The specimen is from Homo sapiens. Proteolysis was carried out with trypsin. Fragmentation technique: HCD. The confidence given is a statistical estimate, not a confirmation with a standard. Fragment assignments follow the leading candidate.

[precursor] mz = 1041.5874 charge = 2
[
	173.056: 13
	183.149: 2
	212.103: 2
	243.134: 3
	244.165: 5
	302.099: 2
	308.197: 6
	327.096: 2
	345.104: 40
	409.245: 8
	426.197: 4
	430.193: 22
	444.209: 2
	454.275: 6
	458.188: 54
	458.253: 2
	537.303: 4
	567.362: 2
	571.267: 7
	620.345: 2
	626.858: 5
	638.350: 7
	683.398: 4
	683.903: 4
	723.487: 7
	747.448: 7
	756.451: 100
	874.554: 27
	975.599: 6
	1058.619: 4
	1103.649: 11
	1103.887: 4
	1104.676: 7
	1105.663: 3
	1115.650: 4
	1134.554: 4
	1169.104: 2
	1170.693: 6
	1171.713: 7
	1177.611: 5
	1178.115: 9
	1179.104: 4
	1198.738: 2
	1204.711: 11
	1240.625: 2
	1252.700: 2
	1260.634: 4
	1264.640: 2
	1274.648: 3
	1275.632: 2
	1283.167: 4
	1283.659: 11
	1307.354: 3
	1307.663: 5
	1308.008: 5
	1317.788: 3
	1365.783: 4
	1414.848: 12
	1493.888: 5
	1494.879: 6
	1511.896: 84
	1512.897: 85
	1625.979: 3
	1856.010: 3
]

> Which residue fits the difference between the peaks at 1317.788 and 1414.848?
The difference is 97.060, which corresponds to proline (P), residue mass 97.053.

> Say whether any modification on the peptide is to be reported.
The answer is yes: carbamylation on the N-terminus.

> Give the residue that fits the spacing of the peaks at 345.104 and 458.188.
gap=113.084; residue=leucine or isoleucine (L/I); residue mass=113.084

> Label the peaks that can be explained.
y(4) at 454.275 | y(5) +I at 567.362 | y(8) +PPL at 874.554 | y(9) +T at 975.599 | y(11) +GA at 1103.649 | y(12) +T at 1204.711 | y(13) +L at 1317.788 | y(14) +P at 1414.848 | y(15) +P at 1511.896 | y(15)²⁺ at 756.451 | b(1) +[+43.0058]-E at 173.056 | b(3) +GD at 345.104 | b(4) +I at 458.188 | b(5) +I at 571.267 | y(15)-H2O at 1493.888 | y(15)-NH3 at 1494.879 | y(15)-H2O²⁺ at 747.448 | b(3)-H2O at 327.096 | a(4) at 430.193 | internal-IPP at 308.197 | internal-PPLT at 409.245 | internal-PPLTGA at 537.303 | y(15) M+1 at 1512.897

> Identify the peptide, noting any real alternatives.
[+43.0058]-EGDIIPPLTGATPPLIGHLK, 99%

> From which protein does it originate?
TP53-binding protein 1 (TP53BP1, Q12888), residues 911 to 930.